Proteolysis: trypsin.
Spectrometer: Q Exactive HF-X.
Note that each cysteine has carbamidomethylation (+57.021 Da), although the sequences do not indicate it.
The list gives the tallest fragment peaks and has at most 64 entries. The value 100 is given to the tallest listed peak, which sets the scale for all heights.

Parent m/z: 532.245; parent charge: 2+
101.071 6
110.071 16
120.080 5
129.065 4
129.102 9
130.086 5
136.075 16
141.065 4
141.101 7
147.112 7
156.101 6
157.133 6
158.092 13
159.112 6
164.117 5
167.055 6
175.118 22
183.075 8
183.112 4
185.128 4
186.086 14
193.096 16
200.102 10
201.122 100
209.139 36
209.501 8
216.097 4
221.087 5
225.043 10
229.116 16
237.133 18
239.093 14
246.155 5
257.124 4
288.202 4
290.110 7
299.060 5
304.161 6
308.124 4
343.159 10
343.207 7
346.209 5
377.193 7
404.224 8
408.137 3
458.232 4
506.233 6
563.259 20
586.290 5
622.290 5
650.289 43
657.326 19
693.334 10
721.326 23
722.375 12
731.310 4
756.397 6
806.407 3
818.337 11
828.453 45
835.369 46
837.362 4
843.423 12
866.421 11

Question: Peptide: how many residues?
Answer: Residues: 10.

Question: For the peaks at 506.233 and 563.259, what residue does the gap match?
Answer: That is a gap of 57.026, so it matches glycine (G) (residue mass 57.021).

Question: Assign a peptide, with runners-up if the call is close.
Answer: DINASGEMAR (0.99)

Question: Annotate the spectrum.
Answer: 201.122 = a2+ | 835.369 = y8+ | 650.289 = y6+ | 721.326 = y7+ | 175.118 = y1+ | 563.259 = y5+ | 229.116 = b2+ | 158.092 = y1-NH3+ | 818.337 = b8+ | 343.159 = b3+ | 377.193 = y3+ | 506.233 = y4+ | 246.155 = y2+ | 216.097 = internal ASG
Probably co-isolated: AGGALATSMQR (2+), giving 129.065 = b2+ | 186.086 = b3+ | 257.124 = b4+ | 622.290 = y5+ | 693.334 = y6+